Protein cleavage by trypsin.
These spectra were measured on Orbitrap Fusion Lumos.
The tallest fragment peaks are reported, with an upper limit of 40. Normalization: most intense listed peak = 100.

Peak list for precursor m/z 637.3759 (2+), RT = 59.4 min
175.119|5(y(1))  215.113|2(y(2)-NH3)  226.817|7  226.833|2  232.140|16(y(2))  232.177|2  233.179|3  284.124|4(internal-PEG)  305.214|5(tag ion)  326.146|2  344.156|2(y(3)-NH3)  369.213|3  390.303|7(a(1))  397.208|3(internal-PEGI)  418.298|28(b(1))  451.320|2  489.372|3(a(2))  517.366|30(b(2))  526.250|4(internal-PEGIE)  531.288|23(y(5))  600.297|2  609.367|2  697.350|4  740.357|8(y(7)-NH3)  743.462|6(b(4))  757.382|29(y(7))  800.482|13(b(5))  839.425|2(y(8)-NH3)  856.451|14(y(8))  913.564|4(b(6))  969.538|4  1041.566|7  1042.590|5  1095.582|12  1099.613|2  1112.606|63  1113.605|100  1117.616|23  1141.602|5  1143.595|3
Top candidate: (+304.21)-LVPEGIEGR (99%)
Explained intensity: 45% | Backbone bonds with an ion: 7 of 8 | Order not shown by the fragments: P3-E4